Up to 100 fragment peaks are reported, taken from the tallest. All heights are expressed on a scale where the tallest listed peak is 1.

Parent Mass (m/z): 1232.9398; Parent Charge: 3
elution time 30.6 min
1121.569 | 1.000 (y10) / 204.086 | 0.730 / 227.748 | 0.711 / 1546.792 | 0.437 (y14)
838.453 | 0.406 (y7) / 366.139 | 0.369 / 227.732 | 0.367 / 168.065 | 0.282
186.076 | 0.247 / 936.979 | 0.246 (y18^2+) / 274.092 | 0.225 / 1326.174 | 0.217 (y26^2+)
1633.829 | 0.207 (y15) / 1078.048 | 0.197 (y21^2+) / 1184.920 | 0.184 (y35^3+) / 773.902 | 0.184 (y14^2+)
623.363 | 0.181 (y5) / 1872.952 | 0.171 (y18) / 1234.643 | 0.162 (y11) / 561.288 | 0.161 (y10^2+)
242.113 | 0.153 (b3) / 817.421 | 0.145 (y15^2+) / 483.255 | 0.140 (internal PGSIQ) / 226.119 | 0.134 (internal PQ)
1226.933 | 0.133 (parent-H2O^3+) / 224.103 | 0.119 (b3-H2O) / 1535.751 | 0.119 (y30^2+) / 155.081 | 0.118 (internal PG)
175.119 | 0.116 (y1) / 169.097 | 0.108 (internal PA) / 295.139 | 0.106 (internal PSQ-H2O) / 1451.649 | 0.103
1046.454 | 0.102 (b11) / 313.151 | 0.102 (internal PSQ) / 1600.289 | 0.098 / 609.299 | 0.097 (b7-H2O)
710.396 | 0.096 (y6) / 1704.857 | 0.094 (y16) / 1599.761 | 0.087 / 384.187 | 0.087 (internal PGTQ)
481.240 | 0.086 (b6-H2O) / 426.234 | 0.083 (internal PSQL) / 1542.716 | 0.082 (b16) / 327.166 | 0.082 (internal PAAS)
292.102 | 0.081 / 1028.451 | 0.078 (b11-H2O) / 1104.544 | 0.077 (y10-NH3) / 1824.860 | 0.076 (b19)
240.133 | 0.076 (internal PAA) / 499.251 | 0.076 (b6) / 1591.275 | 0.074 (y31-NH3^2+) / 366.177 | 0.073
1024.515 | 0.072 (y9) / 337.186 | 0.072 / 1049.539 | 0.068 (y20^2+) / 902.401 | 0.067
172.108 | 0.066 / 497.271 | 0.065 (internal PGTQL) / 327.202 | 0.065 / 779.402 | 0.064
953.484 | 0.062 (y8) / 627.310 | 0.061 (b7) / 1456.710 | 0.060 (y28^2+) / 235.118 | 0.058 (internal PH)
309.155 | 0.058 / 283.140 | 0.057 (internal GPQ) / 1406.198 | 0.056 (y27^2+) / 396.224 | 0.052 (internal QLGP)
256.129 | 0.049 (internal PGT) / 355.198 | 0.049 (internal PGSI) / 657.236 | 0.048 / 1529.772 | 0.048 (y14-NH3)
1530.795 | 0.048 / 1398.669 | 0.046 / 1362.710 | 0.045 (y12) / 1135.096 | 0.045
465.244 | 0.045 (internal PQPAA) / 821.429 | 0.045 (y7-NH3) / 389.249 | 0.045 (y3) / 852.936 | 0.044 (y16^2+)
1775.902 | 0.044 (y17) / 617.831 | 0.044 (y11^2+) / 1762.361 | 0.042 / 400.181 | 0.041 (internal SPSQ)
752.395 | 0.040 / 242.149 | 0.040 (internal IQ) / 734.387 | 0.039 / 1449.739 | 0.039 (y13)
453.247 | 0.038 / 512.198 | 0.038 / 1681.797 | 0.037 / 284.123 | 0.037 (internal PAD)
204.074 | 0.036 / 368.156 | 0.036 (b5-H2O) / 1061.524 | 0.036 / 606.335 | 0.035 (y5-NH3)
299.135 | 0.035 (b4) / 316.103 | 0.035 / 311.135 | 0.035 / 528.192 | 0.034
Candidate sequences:
1. GSPGSIQGTTC(+57.02)PGTQLGPQPAASPSQLPADQSPHTLR	0.99
PTMs: carbamidomethylation on C11
Chemical formula: C155H250N48O55S
Monoisotopic mass: 3695.7962 Da
Matched intensity: 64%
Neutral mass: 3695.798 Da
Order not fixed by the main ion series: G1-S2, S5-I6, G8-T9, P12-L16, P18-Q19, P33-H34, T35-L36

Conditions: Proteins were proteolysed with trypsin. Fragmentation = HCD.